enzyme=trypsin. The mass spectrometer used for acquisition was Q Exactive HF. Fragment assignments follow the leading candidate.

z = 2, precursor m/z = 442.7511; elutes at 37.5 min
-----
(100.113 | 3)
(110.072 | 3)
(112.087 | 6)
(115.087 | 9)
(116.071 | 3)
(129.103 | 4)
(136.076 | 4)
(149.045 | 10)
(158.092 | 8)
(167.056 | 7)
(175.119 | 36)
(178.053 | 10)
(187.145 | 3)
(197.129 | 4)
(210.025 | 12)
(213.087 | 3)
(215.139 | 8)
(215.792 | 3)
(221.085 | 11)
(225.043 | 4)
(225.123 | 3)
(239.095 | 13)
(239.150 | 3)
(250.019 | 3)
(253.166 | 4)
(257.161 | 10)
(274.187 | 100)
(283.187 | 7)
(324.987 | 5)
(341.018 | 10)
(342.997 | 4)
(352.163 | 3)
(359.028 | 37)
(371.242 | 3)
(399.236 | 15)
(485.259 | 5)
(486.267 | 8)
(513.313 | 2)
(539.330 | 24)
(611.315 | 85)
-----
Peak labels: imm. R-NH3 (112.087) | y1-NH3 (158.092) | y1 (175.119) | internal PD (213.087) | a2 (215.139) | b2-H2O (225.123) | y2-NH3 (257.161) | y2 (274.187) | a3 (371.242) | b3 (399.236) | y4 (486.267) | b5 (611.315)
Leading candidate: [Formyl]-TIRPDVR
Probability: 45%
Runners-up: T[Formyl]IRPDVR (confidence 30%)
The peaks do not settle the modification site.
Neutral mass: 883.488 Da